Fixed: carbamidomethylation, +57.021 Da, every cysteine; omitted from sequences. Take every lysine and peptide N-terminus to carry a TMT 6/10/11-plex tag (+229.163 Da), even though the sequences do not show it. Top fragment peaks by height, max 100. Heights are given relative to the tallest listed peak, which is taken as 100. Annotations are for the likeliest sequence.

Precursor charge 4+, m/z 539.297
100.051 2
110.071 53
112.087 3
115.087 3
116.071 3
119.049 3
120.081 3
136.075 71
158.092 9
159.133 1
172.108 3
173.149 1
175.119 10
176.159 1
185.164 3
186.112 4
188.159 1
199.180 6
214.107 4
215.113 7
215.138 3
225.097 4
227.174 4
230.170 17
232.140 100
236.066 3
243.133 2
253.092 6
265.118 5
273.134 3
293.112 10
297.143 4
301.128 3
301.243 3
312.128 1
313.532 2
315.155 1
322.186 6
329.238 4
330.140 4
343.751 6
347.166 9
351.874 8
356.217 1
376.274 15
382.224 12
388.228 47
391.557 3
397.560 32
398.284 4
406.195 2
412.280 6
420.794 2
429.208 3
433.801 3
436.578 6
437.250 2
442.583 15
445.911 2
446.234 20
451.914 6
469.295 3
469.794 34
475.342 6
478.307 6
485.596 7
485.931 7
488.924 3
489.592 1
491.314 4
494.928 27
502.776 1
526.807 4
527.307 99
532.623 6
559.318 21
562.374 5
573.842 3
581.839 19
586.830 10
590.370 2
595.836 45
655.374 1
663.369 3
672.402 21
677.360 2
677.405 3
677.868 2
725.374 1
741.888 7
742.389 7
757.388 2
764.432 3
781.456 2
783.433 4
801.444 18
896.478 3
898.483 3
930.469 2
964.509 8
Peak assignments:
ion	m/z
y2	232.140
b5^2	527.307
immonium Y	136.075
immonium H	110.071
b6^2	595.836
b4^2	469.794
b6^3	397.560
b8^3	494.928
y5	559.318
y6	672.402
y4	446.234
y7	801.444
intact tag	230.170
y1	175.119
b6-H2O^2	586.830
int YE	293.112
y1-NH3	158.092
y3	347.166
y8	964.509
b5^3	351.874
b8^2 iso1	742.389
y2-NH3	215.113
b8^2	741.888
b3^2	412.280
b9^3	532.623
int HD	253.092
int LI-CO	199.180
b7^3	451.914
b2^2	343.751
int YE-CO	265.118
y3-NH3	330.140
int HD-CO	225.097
y7-H2O	783.433
int LI	227.174
b1	329.238
immonium R-NH3	112.087
int HY-CO	273.134
a1	301.243
y4-NH3	429.208
int EL-CO	215.138
int HY	301.128
int EL	243.133
int YEL	406.195
b7^2 iso1	677.868
b4^3	313.532
b7^2	677.360
y6-NH3	655.374
int ELI	356.217
int KHDD	725.374
Potential peptides: {"VKHDDHYELIVDGR": 0.99}
Modified residues: only the fixed ones
Formula: C90[13C]8H154N24[15N]2O28
Theoretical neutral mass: 2153.1635 Da
Share of listed intensity explained: 74%
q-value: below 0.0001
Protein: Transcriptional regulator Kaiso (Zbtb33, Q8BN78)
Protein's organism: Mus musculus
Neutral mass: 2153.159 Da

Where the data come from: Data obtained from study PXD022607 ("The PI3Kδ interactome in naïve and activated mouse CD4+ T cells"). Organism(s): Mus musculus. Conditions of this sample: material: CD4+ T cell blasts; extract: streptavidin affinity purification; mixed: p110δ-AviTag vs control pull-down, unstimulated vs TCR-stimulated. Proteins were proteolysed with trypsin. The peptide ions were fragmented by HCD; the mass spectrometer was Q Exactive Plus.